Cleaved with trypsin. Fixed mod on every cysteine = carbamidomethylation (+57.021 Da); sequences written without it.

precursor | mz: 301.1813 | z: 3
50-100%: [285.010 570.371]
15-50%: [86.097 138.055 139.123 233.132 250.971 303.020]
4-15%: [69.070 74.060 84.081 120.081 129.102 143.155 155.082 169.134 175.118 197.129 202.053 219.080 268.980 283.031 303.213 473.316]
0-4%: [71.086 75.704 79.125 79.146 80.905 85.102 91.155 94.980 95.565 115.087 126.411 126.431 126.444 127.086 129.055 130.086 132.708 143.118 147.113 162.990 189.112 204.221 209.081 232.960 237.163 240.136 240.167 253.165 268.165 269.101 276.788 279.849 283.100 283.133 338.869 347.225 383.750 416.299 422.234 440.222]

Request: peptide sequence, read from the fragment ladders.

Neutral precursor mass: 900.522 Da, from m/z 301.1813 at charge 3+.

With water plus a proton (19.018) as the starting point, the y ladder from the C-terminus reads:
y1 175.118: +156.100 = R
y2 303.213: +128.095 = K
y3 416.299: +113.086 = L/I
y4 473.316: +57.017 = G
y5 570.371: +97.055 = P
Delta (MH+ - last y): 331.16 = a stretch of undetermined residues

The steps fix [331.16]PGLKR, where a mass stands for residues that they leave open. L is written for L/I.

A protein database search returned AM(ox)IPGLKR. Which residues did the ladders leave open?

AM(ox)I accounts for the 331.16 gap (calc. 331.157).
Peptide mass: 900.522 Da (calculated).

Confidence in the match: 0.99
Explained peaks: K-NH3 immonium 84.081; L/I immonium 86.097; b2-CH4SO 155.082; y1 175.118; b2 219.080; y4++ 237.163; b3-CH4SO 268.165; prec-CH4SO+++ 279.849; y2 303.213; y3 416.299; y4 473.316; y5 570.371